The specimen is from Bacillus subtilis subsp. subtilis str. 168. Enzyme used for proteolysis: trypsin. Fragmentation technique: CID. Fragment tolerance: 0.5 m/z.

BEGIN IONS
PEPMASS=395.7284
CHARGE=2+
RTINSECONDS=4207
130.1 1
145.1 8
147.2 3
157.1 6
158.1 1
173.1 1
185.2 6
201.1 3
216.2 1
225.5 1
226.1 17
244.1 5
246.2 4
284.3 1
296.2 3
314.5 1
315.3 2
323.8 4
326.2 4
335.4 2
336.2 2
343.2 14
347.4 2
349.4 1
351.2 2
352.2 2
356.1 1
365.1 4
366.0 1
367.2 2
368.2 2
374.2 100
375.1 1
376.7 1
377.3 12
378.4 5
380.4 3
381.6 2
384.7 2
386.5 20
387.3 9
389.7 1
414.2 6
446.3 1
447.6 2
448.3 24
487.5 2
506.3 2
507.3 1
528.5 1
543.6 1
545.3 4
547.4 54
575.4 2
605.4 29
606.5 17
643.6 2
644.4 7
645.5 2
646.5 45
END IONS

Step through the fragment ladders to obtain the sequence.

Precursor: m/z 395.7284; charge: 2+; neutral mass: 789.442 Da.

Here is the y series, read from the C-terminus and starting from water plus a proton (19.018):
y1 147.2: +128.2 = K/Q
y2 246.2: +99.0 = V
y3 377.3: +131.1 = M
y4 448.3: +71.0 = A
y5 547.4: +99.1 = V
y6 646.5: +99.1 = V
End of the y ladder to MH+: 143.9 = a gap (could be G + S, in either order)

In the b series, reading runs from the N-terminus and begins at a proton (1.007):
b? 145.1: +144.1 = a gap (could be G + S, in either order)
b? 244.1: +99.0 = V
b? 343.2: +99.1 = V
b? 414.2: +71.0 = A
b? 545.3: +131.1 = M
b? 644.4: +99.1 = V
Whole peptide (MH+, less water) minus the last b ion: 128.0 = K/Q

These steps get as far as [144.1]VVAMV(K/Q), leaving the gaps open.

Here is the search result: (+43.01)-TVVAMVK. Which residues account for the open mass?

144.1 Da is (+43.01)-T, whose residues add up to 144.053.
Whole peptide: calculated 789.442 Da, measured 789.442.

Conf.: very likely
Assignments: 147.2 y(1); 246.2 y(2); 377.3 y(3); 448.3 y(4); 547.4 y(5); 646.5 y(6); 323.8 y(6)++; 145.1 b(1); 244.1 b(2); 343.2 b(3); 414.2 b(4); 545.3 b(5); 644.4 b(6); 226.1 b(2)-H2O; 326.2 b(3)-NH3; 315.3 a(3); 645.5 b(6) isotope